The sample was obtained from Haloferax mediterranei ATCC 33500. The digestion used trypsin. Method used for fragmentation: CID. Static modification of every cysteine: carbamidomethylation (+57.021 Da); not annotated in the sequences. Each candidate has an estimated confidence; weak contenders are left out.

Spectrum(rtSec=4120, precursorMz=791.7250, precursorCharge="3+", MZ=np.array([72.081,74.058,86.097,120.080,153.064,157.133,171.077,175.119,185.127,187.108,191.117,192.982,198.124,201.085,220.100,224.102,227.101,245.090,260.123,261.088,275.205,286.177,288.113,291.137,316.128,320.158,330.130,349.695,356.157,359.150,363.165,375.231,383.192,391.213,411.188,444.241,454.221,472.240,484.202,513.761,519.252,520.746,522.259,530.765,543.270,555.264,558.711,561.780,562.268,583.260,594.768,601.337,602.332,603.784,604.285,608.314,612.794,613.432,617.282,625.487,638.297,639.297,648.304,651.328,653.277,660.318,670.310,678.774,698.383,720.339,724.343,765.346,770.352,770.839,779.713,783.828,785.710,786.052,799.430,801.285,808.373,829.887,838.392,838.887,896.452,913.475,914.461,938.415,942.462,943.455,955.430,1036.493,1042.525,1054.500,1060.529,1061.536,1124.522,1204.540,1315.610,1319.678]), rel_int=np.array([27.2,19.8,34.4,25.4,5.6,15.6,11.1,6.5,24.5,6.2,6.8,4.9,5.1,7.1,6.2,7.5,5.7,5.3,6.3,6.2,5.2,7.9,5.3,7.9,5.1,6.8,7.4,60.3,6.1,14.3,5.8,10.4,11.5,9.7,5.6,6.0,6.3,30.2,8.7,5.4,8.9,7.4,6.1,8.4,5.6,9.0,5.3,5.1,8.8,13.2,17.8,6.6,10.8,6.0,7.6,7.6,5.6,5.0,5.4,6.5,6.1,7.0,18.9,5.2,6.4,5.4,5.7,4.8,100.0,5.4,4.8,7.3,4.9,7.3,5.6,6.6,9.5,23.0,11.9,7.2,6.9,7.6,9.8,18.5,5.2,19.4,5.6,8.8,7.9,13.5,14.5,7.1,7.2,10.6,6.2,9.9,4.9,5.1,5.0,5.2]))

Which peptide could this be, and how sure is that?
IATDAPQEEVSTAFNTPPESIR
ID confidence: 99%

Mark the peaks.
imm V at 72.081, imm L/I at 86.097, imm F at 120.080, a2 at 157.133, y1 at 175.119, b2 at 185.127, internal VS at 187.108, internal PE at 227.101, internal STA at 260.123, b3 at 286.177, internal TAF at 320.158, y6^2 at 349.695, internal FNT at 363.165, y3 at 375.231, b4-H2O at 383.192, y7-H2O^2 at 391.213, internal PPES at 411.188, b5-H2O at 454.221, b5 at 472.240, internal PQEE at 484.202, y9-NH3^2 at 522.259, y9^2 at 530.765, y5 at 601.337, y11-NH3^2 at 608.314, y12-H2O^2 at 651.328, y6 at 698.383, precursor-H2O^3 at 785.710, precursor-NH3^3 at 786.052, y7 at 799.430, b8-H2O at 808.373, y8-NH3 at 896.452, y8 at 913.475, b9-NH3 at 938.415, y17-H2O^2 at 942.462, b9 at 955.430, b10-H2O at 1036.493, y9-H2O at 1042.525, b10 at 1054.500, y9 at 1060.529, b11-NH3 at 1124.522, y12 at 1319.678